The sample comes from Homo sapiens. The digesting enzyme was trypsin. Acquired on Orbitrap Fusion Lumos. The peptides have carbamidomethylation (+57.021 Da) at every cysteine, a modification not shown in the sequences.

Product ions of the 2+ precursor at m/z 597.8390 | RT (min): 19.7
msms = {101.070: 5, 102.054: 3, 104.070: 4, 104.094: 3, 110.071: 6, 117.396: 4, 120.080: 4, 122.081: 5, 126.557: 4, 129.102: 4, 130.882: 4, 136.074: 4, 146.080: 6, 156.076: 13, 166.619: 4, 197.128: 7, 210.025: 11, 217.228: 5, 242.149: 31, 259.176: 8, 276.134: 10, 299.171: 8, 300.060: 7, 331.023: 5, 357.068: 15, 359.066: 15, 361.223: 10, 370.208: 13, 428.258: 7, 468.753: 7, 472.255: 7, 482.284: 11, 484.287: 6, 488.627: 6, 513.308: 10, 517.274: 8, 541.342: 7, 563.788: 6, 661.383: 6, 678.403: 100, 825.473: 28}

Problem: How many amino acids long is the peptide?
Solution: 11 residues in total.

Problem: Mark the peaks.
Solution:
* 156.076 = y1
* 482.284 = y4
* 678.403 = y6
* 825.473 = y7
* 242.149 = b3
* 370.208 = b4
* 517.274 = b5
* 661.383 = y6-NH3
* 468.753 = y8-NH3++
* 101.070 = a2
* 197.128 = internal-PV
* 276.134 = internal-QF
* 299.171 = internal-GLQ
* 472.255 = internal-QFPV
* 110.071 = immonium H
* 120.080 = immonium F

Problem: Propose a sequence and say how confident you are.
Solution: AGLQFPVGRIH (prob. 98%)